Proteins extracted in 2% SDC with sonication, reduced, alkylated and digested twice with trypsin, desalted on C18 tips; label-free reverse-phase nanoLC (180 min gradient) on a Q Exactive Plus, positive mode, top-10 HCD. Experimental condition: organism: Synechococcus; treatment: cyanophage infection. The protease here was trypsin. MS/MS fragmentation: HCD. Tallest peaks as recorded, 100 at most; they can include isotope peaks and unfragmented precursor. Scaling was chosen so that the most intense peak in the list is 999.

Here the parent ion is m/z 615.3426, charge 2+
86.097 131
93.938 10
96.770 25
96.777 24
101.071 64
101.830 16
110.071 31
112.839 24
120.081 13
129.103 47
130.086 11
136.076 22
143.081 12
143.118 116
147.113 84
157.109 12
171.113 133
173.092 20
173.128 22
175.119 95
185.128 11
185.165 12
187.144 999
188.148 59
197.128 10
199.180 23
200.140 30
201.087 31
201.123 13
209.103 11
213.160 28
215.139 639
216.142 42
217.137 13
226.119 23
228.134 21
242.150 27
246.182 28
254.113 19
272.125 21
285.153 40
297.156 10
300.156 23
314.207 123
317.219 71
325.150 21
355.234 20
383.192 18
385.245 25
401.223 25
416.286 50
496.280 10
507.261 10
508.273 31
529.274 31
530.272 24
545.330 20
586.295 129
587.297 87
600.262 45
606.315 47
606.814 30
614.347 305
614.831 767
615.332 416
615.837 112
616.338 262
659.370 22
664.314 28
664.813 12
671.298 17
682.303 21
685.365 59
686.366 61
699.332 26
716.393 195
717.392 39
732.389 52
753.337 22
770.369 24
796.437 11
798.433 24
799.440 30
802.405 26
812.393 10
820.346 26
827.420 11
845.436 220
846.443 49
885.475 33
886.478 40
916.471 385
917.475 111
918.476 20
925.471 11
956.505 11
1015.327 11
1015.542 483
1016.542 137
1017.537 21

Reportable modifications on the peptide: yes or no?
No, none.

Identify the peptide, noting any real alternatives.
TIVAEGNEVAVK (firm, 99%)

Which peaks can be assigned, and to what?
86.097 is imm(L/I) | 129.103 is y1-H2O | 130.086 is y1-NH3 | 143.118 is internal VA-CO | 147.113 is y1 | 171.113 is internal VA | 173.092 is internal AE-CO | 185.165 is internal IV-CO | 187.144 is a2 | 188.148 is a2 13C | 197.128 is b2-H2O | 201.087 is internal AE | 213.160 is internal IV | 215.139 is b2 | 216.142 is b2 13C | 246.182 is y2 | 300.156 is internal VAE | 314.207 is b3 | 317.219 is y3 | 385.245 is b4 | 416.286 is y4 | 496.280 is b5-H2O | 508.273 is y10(2+) | 545.330 is y5 | 659.370 is y6 | 716.393 is y7 | 717.392 is y7 13C | 827.420 is y8-H2O | 845.436 is y8 | 846.443 is y8 13C | 916.471 is y9 | 917.475 is y9 13C | 918.476 is y9 13C2 | 1015.542 is y10 | 1016.542 is y10 13C | 1017.537 is y10 13C2

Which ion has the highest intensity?
m/z 187.144 is identified as a2, representing the first 2 residues (TI), charge 1+, minus CO.

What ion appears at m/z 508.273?
m/z 508.273 represents y10(2+), namely the last 10 residues (VAEGNEVAVK), charge 2+.